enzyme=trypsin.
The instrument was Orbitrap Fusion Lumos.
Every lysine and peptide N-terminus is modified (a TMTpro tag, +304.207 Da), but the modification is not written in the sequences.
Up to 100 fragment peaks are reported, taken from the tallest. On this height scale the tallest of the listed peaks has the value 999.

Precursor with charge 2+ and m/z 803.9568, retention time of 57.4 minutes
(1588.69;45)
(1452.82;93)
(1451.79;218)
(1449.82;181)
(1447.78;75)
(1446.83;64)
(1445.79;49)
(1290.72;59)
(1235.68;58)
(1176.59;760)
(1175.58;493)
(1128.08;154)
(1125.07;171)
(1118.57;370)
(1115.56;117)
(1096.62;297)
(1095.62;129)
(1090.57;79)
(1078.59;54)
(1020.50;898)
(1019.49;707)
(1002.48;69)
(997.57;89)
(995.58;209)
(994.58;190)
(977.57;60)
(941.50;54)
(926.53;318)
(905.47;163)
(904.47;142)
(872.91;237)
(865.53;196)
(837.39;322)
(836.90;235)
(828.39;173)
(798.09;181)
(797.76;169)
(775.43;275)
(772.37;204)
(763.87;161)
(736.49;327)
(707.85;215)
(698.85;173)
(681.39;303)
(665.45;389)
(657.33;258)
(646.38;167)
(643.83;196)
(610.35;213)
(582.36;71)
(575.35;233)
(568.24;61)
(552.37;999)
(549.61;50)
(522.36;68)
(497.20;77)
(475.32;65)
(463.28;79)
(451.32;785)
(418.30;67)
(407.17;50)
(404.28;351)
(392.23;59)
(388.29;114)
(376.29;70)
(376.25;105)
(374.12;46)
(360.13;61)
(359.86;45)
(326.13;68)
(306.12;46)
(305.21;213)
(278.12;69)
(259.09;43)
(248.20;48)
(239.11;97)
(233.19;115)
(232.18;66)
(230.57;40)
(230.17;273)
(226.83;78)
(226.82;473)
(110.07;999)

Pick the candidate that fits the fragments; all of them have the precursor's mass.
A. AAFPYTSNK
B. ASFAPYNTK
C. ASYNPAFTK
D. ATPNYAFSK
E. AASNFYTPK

Option B: ASFAPYNTK. Matched b and y fragment ions: 2 for A, 9 for B, 4 for C, 2 for D and 2 for E.

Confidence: high, 99%
Interpreted peaks: 305.21 intact tag; 376.25 b1; 451.32 y1; 463.28 b2; 552.37 y2; 582.36 a3; 610.35 b3; 681.39 b4; 926.53 y5; 941.50 b6; 997.57 y6